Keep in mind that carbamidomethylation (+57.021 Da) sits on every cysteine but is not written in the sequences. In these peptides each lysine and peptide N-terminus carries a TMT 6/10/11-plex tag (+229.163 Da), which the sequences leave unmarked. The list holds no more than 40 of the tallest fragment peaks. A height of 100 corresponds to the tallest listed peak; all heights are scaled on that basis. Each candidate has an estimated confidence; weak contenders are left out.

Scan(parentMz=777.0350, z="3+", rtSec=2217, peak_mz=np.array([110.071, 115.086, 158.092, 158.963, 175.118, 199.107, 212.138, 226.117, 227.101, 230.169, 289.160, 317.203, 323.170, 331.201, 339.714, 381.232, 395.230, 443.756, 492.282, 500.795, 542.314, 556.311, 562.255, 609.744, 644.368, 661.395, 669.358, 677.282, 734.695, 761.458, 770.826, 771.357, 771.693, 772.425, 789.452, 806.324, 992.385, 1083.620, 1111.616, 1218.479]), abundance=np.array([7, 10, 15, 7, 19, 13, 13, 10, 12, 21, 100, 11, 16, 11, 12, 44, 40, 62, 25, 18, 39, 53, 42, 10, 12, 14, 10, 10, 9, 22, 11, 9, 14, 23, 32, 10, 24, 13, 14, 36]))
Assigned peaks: 175.12 y1 | 289.16 y3 | 562.26 y6 | 677.28 y7 | 806.32 y8 | 992.39 y10 | 1218.48 y12 | 609.74 y12^2+ | 770.83 y15^2+ | 661.40 b3 | 331.20 b3^2+ | 789.45 b4 | 395.23 b4^2+ | 443.76 b5^2+ | 492.28 b6^2+ | 1111.62 b7 | 556.31 b7^2+ | 669.36 b9^2+ | 158.09 y1-NH3 | 644.37 b3-NH3 | 772.43 b4-NH3 | 761.46 a4 | 1083.62 a7 | 771.36 p-NH3^3+ | 199.11 internal PE-CO | 226.12 internal QP | 227.10 internal PE | 323.17 internal QPP | 230.17 tag ion | 771.69 p-NH3^3+ M+1
Shortlist: {"RFQQPPQPEGEEDASDGGR": "99%"}
PTMs: only the fixed ones | Formula: C94[13C]4H150N29[15N]O36 | Theoretical neutral mass: 2328.0934 Da | Precursor mass error: -4.4 ppm | Share of listed intensity explained: 81% | Bond coverage: 11 of 18 | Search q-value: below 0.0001

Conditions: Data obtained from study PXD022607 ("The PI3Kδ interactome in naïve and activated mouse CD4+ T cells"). The biological source of the sample is Mus musculus. Experimental condition: material: CD4+ T cell blasts; extract: streptavidin affinity purification; mixed: p110δ-AviTag vs control pull-down, unstimulated vs TCR-stimulated. The digesting enzyme was trypsin. Spectra from Q Exactive Plus, fragmentation method HCD.